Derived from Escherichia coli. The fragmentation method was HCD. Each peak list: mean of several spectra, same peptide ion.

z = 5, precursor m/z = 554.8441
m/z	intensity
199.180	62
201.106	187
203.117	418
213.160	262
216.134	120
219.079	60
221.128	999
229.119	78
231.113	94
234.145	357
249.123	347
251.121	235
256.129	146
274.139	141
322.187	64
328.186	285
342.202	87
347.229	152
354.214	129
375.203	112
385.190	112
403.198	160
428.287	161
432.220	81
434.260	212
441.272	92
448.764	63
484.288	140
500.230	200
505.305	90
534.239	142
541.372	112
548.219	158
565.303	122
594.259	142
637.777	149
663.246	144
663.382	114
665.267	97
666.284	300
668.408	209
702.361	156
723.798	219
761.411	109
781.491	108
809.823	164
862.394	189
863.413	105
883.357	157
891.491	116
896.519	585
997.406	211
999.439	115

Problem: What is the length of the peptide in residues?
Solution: 25 residues.

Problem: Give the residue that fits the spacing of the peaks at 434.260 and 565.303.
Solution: Difference 131.043, in line with methionine (M) (residue mass 131.040).

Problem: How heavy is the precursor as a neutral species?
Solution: 2769.184 Da, obtained as 5 × (m/z − 1.00728).

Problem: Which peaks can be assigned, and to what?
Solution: {"y2+ +SK": 234.145, "y3+ +L": 347.229, "y4+ +S": 434.260, "y5+ +M": 565.303, "y6+ +H": 702.361, "y7+ +C(cam)": 862.394, "y8+ +H": 999.439, "y8++": 500.230, "y10++ +GM": 594.259, "y11++ +S": 637.777, "y12++ +G": 666.284, "y13++ +N(deam)": 723.798, "y15++ +GD": 809.823, "y16++ +F": 883.357, "y18++ +PM": 997.406, "y18+++": 665.267, "b3+ +TAT": 274.139, "y2-H2O+": 216.134, "b3-H2O+": 256.129, "b4-H2O+": 403.198, "b5-H2O+": 534.239, "internal PMFGD": 548.219, "internal PMFGDN(deam)": 663.246}

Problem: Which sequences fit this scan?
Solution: TATFMPKPMFGDN(deam)GSGMHC(cam)HMSLSK
Confidence in the match: firm

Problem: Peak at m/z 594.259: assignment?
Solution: m/z 594.259 is due to y10++, that is, the last 10 residues (GMHCHMSLSK), charge 2+.

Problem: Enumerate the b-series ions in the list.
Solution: b3.

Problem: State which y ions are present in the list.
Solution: y2, y3, y4, y5, y6, y7, y8, y10, y11, y12, y13, y15, y16 and y18.

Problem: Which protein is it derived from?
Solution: Glutamine synthetase (glnA, P0A9C5), residues 253 to 277.